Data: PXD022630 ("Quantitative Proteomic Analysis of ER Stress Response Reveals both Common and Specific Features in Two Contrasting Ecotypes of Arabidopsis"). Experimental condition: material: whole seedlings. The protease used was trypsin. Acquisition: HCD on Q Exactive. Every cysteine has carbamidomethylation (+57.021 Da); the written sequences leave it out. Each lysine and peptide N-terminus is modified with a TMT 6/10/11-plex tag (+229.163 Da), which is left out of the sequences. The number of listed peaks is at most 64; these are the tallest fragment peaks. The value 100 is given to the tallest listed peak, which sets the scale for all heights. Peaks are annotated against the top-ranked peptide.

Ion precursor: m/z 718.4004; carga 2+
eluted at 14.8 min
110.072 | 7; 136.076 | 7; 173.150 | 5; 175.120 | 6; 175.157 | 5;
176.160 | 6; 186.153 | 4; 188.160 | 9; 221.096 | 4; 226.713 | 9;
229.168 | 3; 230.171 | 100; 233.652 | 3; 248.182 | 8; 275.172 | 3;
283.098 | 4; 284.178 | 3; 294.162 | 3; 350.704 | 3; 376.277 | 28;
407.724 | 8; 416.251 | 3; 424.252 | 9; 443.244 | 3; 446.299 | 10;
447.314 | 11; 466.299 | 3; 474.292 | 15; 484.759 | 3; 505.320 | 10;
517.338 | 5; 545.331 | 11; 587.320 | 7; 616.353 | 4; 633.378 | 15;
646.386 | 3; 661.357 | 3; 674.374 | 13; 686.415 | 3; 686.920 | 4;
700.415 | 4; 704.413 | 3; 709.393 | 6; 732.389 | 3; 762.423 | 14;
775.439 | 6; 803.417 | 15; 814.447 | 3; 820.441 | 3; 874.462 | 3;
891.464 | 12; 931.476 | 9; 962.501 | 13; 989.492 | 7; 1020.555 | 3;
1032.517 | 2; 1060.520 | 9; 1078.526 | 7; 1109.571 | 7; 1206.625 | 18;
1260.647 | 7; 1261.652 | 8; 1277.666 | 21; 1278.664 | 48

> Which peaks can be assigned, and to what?
- 376.277: y(1)
- 447.314: y(2)
- 633.378: y(4)
- 704.413: y(5)
- 1020.555: y(9)
- 416.251: b(1)
- 661.357: b(4)
- 732.389: b(5)
- 874.462: b(7)
- 989.492: b(8)
- 1060.520: b(9)
- 616.353: y(4)-NH3
- 709.393: prec-H2O(2+)
- 230.171: whole tag

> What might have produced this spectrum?
1. WGSTAAADAK, 0.90
Likely also present: PFAEEQEK, 2+, precursor 718.40. Ions: b(2) 474.292, y(2) 505.320, b(3) 545.331, b(4) 674.374, y(4) 762.423, b(5) 803.417, y(5) 891.464, b(6) 931.476, y(6) 962.501, y(7) 1109.571